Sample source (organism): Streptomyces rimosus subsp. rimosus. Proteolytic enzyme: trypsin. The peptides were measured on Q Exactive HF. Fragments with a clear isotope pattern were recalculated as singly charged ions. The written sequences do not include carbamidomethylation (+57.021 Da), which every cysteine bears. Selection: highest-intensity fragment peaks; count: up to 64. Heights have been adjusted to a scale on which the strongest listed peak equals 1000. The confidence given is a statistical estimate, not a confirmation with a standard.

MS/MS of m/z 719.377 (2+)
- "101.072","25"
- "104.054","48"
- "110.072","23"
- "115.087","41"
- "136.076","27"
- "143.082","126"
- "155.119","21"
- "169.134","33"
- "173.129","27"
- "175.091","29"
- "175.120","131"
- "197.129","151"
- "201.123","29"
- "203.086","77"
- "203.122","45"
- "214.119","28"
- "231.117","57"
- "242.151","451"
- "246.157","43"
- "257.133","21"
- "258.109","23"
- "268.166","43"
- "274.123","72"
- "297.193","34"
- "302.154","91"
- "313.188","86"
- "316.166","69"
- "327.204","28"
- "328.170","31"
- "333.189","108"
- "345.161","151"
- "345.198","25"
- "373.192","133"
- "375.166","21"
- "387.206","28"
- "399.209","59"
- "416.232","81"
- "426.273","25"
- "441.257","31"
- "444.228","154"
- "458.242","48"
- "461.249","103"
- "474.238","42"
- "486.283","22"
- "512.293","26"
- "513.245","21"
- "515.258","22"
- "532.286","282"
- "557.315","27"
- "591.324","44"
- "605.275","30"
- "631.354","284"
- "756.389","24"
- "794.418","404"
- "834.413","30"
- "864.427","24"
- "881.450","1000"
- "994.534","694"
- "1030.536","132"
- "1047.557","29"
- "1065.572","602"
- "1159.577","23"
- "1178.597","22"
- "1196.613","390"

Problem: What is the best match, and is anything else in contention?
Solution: AAVMALSYVAQSAR
Confidence: firm

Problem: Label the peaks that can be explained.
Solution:
Imm-Q: 101.07
Imm-M: 104.05
a2: 115.09
Imm-Y: 136.08
b2: 143.08
int. LS-CO: 173.13
int. MA-CO: 175.09
y1: 175.12
int. LS: 201.12
int. MA: 203.09
int. VM-CO: 203.12
int. VM: 231.12
b3: 242.15
y2: 246.16
int. AVM: 302.15
y3-NH3: 316.17
y3: 333.19
a4: 345.20
b4: 373.19
a5: 416.23
b5: 444.23
y4: 461.25
y5-NH3: 515.26
y5: 532.29
b6: 557.32
y6: 631.35
y7: 794.42
y8-NH3: 864.43
y8: 881.45
y9: 994.53
y10-H2O: 1047.56
y10: 1065.57
y11-H2O: 1178.60
y11: 1196.61

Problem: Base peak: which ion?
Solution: mz=881.450; ion=y8; description=the last 8 residues (SYVAQSAR), charge 1+

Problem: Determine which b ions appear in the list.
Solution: b2, b3, b4, b5 and b6.

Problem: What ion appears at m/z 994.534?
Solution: The peak at m/z 994.534 is assigned to y9, which represents the last 9 residues (LSYVAQSAR), charge 1+.